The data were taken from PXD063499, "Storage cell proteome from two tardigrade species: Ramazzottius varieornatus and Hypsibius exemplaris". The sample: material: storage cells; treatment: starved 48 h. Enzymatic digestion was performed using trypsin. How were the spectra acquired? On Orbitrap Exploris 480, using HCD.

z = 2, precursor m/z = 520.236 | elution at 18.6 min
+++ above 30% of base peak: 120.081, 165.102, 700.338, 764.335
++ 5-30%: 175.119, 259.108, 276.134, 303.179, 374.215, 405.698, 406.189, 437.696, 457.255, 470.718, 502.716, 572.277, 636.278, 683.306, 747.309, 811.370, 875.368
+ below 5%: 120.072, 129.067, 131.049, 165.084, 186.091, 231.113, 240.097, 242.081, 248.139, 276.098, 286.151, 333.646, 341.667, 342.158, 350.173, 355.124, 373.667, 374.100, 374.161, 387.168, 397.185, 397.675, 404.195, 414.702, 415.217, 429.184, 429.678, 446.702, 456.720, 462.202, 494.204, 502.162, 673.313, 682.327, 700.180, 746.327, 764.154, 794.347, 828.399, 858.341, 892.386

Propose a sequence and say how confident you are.
FQQDM[+15.9949]AQR
P(correct): 99%

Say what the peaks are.
  175.119 y1
  303.179 y2
  374.215 y3
  636.278 y5
  764.335 y6
  892.386 y7
  446.702 y7++
  276.134 b2
  404.195 b3
  286.151 y2-NH3
  457.255 y4-CH4SO
  572.277 y5-CH4SO
  700.338 y6-CH4SO
  746.327 y6-H2O
  747.309 y6-NH3
  373.667 y6-H2O++
  374.161 y6-NH3++
  828.399 y7-CH4SO
  875.368 y7-NH3
  414.702 y7-CH4SO++
  437.696 y7-H2O++
  259.108 b2-NH3
  387.168 b3-NH3
  248.139 a2
  120.081 imm. F

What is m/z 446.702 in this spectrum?
m/z: 446.702 | Ion: y7++ | Description: the last 7 residues (QQDMAQR), charge 2+

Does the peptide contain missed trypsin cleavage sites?
Missed cleavages: none.

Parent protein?
Uncharacterized protein (RvY_01002-1, A0A1D1UES0, Ramazzottius varieornatus), residues 645 to 652.

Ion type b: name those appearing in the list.
b2 and b3.